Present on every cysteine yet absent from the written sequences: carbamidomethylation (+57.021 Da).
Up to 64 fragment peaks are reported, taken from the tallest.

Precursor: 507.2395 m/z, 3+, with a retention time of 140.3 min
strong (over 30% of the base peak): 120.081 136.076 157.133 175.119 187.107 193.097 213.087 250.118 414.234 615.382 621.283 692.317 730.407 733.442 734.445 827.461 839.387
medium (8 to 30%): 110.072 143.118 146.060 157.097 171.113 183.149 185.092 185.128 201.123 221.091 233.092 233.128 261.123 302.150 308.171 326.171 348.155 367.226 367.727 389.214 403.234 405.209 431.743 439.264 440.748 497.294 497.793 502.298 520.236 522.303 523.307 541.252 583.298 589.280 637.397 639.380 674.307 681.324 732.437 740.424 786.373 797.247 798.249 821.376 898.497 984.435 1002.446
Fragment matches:
136.076,imm. Y
120.081,imm. F
193.097,a2
175.119,y1
621.283,y5
692.317,y6
839.387,y7
405.209,y3
520.236,y4
821.376,y7-H2O
221.091,b2
1002.446,y8
674.307,y6-H2O
681.324,b6
348.155,int. SPY
984.435,y8-H2O
541.252,y9-H2O^2+
Peptide: GYISPYFATDTER (99%)
Mods: none | Molecular formula: C69H98N16O23 | Calculated mass: 1518.6991 Da | Error: -1.6 ppm | Share of listed intensity explained: 34%

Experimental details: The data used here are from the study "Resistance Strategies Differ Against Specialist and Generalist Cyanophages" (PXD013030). Sample conditions: organism: Synechococcus; treatment: uninfected. For digestion, trypsin was used. The instrument in this experiment was Q Exactive; ions were fragmented by HCD.